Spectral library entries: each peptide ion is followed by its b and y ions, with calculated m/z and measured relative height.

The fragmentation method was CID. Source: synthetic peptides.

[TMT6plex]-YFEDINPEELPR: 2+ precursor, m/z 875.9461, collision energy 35
BEGIN PEAKS
272.17/30 [y2]
385.26/150 [y3]
393.23/140 [b1]
514.30/180 [y4]
540.30/100 [b2]
541.78/10 [y9++]
643.34/10 [y5]
669.34/190 [b3]
740.39/230 [y6]
784.37/999 [b4]
854.44/170 [y7]
897.46/150 [b5]
967.52/829 [y8]
1011.50/410 [b6]
1082.55/210 [y9]
1108.55/10 [b7]
1211.59/130 [y10]
1237.59/150 [b8]
1358.66/260 [y11]
1366.64/190 [b9]
1479.72/110 [b10]
1576.77/30 [b11]
END PEAKS

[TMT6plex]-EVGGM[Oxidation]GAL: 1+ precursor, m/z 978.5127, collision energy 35
BEGIN PEAKS
359.21/220 [b1]
407.20/10 [y4]
458.28/370 [b2]
515.30/180 [b3]
521.24/20 [y6]
572.32/210 [b4]
620.31/130 [y7]
719.36/300 [b5]
776.38/200 [b6]
847.42/999 [b7]
END PEAKS

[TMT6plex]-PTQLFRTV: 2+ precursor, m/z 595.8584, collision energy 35
BEGIN PEAKS
219.13/40 [y2]
375.24/40 [y3]
428.27/70 [b2]
432.75/10 [y7++]
486.80/999 [b6++]
522.30/140 [y4]
537.32/619 [b7++]
556.33/280 [b3]
635.39/90 [y5]
669.41/410 [b4]
763.45/70 [y6]
816.48/320 [b5]
864.49/80 [y7]
END PEAKS

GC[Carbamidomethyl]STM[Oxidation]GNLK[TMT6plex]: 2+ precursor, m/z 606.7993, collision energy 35
BEGIN PEAKS
218.06/30 [b2]
305.09/20 [b3]
376.28/999 [y1]
404.23/90 [y5++]
406.14/30 [b4]
454.76/220 [y6++]
489.36/579 [y2]
498.27/450 [y7++]
553.17/150 [b5]
578.29/40 [y8++]
660.42/519 [y4]
724.24/50 [b7]
807.46/250 [y5]
837.32/130 [b8]
908.51/80 [y6]
995.54/100 [y7]
END PEAKS